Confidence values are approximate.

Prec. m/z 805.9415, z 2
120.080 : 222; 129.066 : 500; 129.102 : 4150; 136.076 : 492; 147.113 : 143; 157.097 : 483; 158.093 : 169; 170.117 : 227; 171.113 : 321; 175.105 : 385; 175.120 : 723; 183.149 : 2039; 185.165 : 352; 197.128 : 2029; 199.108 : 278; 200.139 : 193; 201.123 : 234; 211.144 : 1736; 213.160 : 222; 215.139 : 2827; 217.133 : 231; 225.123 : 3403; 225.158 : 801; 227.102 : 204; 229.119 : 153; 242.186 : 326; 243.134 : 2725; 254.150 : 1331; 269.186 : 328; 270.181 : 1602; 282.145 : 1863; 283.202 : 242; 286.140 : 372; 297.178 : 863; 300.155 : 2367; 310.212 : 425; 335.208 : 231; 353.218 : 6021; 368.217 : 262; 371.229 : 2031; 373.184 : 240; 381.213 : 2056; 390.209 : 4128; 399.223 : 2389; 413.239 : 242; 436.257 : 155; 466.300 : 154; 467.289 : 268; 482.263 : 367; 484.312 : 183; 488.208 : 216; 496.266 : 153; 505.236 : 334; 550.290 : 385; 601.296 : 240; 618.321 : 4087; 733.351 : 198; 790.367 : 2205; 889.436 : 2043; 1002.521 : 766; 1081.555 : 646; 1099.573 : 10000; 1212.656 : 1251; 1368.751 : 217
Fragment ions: y(1) 175.12, y(3) 390.21, y(4) 505.24, y(5) 618.32, y(6) 733.35, y(7) 790.37, y(8) 889.44, y(9) 1002.52, y(10) 1099.57, y(10)++ 550.29, y(11) 1212.66, y(13) 1368.75, b(2) 243.13, b(3) 300.16, b(4) 399.22, y(1)-NH3 158.09, y(3)-NH3 373.18, y(4)-NH3 488.21, y(5)-NH3 601.30, y(10)-H2O 1081.56, b(2)-H2O 225.12, b(3)-H2O 282.15, b(4)-H2O 381.21, a(2) 215.14, a(4) 371.23, int(GV-CO) 129.10, int(GV) 157.10, int(IG) 171.11, int(IP-CO) 183.15, int(VI-CO) 185.17, int(DL-CO) 201.12, int(IP) 211.14, int(VI) 213.16, int(DL) 229.12, int(IGV) 270.18, int(GDL) 286.14, int(VIP) 310.21, int(PLVGD) 482.26
Peptide matches:
  EIGVIPLVGDLDTNR [very high, 99%]
PTMs: none
Elemental formula: C70H119N19O24
Monoisotopic mass: 1609.8675 Da
Backbone bonds with an ion: 12 of 14
Protein match: STAS domain protein (BG04_6, A0A0B6ARP5)
Taxon: Priestia megaterium
Measured neutral mass: 1609.868 Da
Order not shown by the fragments: E1-I2, T13-N14

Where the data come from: Taxon: Priestia megaterium NBRC 15308 = ATCC 14581. Sample details: strain: NBRC 15308 (ATCC 14581). The digestion used trypsin. Instrument used: Q Exactive.